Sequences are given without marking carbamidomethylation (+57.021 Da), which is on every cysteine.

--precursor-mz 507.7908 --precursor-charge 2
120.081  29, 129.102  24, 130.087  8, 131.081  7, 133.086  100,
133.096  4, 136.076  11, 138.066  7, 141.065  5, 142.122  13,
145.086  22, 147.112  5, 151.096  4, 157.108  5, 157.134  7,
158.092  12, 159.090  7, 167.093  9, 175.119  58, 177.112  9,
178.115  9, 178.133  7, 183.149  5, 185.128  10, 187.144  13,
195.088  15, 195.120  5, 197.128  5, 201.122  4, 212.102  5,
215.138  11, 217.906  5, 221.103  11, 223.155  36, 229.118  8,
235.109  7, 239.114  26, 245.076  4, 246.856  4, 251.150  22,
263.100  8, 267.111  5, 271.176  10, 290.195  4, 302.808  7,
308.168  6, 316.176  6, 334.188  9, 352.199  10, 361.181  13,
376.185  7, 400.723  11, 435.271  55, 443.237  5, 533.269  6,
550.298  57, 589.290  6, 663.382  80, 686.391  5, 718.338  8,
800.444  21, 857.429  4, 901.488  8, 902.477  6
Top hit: ITHIDFLR
Confidence in the match: 0.99
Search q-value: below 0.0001
Protein's organism: Proteus mirabilis
Labelled peaks:
ion	m/z
immonium F	120.081
y1-H2O	157.108
y1-NH3	158.092
y1	175.119
a2	187.144
b2-H2O	197.128
internal ID-CO	201.122
b2	215.138
internal TH-H2O	221.103
internal HI-CO	223.155
internal ID	229.118
internal DF-CO	235.109
internal TH	239.114
internal HI	251.150
internal DF	263.100
y2-NH3	271.176
b3-H2O	334.188
b3	352.199
internal IDF	376.185
y6²⁺	400.723
y3	435.271
y4-NH3	533.269
y4	550.298
y5	663.382
y6	800.444
y7	901.488

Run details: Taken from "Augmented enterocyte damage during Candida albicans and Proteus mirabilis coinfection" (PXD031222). Organisms in this study: Candida albicans and Proteus mirabilis HI4320. Protein cleavage by trypsin. Mass spectrometer used: Q Exactive HF.